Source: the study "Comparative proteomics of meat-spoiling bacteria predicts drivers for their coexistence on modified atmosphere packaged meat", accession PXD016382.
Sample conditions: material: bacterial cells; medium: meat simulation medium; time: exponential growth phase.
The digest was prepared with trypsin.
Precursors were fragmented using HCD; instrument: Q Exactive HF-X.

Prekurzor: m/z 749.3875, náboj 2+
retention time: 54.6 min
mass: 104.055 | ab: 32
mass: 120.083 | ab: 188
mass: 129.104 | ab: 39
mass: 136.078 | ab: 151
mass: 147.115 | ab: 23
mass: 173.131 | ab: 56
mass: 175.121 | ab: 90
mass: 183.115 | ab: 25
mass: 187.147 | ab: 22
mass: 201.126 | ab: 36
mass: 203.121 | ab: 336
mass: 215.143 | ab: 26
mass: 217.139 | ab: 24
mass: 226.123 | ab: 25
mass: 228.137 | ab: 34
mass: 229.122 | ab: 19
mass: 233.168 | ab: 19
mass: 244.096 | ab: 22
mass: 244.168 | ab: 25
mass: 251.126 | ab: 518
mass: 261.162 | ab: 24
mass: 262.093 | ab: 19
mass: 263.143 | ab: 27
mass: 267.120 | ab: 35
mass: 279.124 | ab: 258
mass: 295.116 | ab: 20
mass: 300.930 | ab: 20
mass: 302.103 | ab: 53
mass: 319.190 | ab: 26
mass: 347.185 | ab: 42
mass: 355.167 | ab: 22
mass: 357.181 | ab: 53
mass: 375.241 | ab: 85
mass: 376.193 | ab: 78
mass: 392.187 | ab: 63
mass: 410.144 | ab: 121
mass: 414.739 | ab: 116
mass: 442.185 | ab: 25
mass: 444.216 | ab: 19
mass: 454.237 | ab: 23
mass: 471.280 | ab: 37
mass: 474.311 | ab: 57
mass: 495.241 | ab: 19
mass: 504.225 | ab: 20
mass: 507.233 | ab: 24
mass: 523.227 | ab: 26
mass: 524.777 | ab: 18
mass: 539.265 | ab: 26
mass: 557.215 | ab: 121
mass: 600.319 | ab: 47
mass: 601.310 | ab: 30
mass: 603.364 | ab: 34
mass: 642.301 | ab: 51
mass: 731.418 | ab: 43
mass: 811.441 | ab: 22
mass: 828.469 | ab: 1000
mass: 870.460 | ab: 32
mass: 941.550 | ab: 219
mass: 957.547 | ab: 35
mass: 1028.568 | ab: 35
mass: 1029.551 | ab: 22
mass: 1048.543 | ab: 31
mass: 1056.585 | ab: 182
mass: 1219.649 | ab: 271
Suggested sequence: FMYDLPQEVSIR (99%)
Mods: none | Chemical formula: C68H104N16O20S | Mass error: +18.1 ppm | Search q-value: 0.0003 | Residues whose order the peaks leave open: F1-M2, Q7-E8, S10-I11
Fragment matches:
- y1+ +R, 175.12
- y3+ +SI, 375.24
- y4+ +V, 474.31
- y6+ +QE, 731.42
- y7+ +P, 828.47
- y7++, 414.74
- y8+ +L, 941.55
- y8++, 471.28
- y9+ +D, 1056.59
- y10+ +Y, 1219.65
- b2+ +FM, 279.12
- b3+ +Y, 442.19
- b4+ +D, 557.22
- y7-NH3+, 811.44
- a2+, 251.13
- int. SI-CO, 173.13
- int. SI-H2O, 183.12
- int. SI, 201.13
- int. PQ, 226.12
- int. DL, 229.12
- int. MY-CO, 267.12
- int. MY, 295.12
- int. PQE, 355.17
- int. QEV, 357.18
- int. YDL, 392.19
- int. MYD, 410.14
- int. QEVS, 444.22
- int. DLPQ, 454.24
- int. MYDL, 523.23
- imm M, 104.06
- imm F, 120.08
- imm Y, 136.08